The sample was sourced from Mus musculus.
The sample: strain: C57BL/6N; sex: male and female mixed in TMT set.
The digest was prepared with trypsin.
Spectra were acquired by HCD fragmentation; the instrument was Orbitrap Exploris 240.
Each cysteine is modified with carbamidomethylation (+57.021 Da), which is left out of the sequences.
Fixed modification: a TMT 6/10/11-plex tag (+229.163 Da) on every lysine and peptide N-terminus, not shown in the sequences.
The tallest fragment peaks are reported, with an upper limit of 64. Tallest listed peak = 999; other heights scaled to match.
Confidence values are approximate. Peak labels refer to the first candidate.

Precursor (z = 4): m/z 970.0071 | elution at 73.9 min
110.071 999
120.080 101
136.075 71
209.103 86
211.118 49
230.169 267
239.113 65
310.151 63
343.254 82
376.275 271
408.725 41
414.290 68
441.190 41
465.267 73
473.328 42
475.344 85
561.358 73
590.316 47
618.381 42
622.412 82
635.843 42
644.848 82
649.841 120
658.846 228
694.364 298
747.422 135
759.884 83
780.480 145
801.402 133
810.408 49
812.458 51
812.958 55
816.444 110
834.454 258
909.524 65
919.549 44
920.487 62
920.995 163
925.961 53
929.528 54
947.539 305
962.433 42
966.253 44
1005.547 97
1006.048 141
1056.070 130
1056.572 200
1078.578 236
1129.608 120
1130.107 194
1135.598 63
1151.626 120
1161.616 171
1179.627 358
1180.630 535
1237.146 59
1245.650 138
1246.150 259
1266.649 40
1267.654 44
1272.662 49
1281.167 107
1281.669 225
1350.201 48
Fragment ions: 110.071: Imm-H, 1179.627: b9, 947.539: b7, 694.364: b11++, 376.275: y1, 230.169: cleaved tag, 1246.150: y18++ isotope, 834.454: b6, 1078.578: b8, 658.846: b10++, 1281.669: y19++ isotope, 1056.572: y15++ isotope, 1130.107: y16++ isotope, 1161.616: b9-H2O, 780.480: y5, 1006.048: y14++ isotope, 1245.650: y18++, 747.422: b5, 801.402: b13-H2O++, 1056.070: y15++, 649.841: b10-H2O++, 1151.626: y8, 1129.608: y16++, 816.444: b6-H2O, 1281.167: y19++, 120.080: Imm-F, 1005.547: y14++, 209.103: internal HA, 475.344: y2, 759.884: b12++, 343.254: b1, 622.412: y3, 561.358: b3, 414.290: b2, 239.113: internal TH, 909.524: y6, 310.151: internal THA, 920.487: y12++, 1237.146: y18-NH3++, 812.958: y10++ isotope, 929.528: b7-H2O, 812.458: y10++, 211.118: internal TH-CO, 810.408: b13++, 1272.662: y19-NH3++, 1267.654: y9 isotope, 919.549: a7, 618.381: b4, 441.190: internal MTHA, 1266.649: y9
Best match: LAFGESLMTHAMTFTAVSEKDNQEGTFVK, probability 99%
Mods: only the fixed ones
Calculated monoisotopic mass: 3876.0046 Da
Mass error: -1.4 ppm
Matched intensity: 84%
Bonds covered: 24 of 28
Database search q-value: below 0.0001
Protein match: Bleomycin hydrolase (Blmh, Q8R016)
Protein positions: 363-391
Species: Mus musculus
Observed mass: 3875.999 Da
Stretches of unproven order: A16-V17, S18-E19, N22-Q23, G25-T26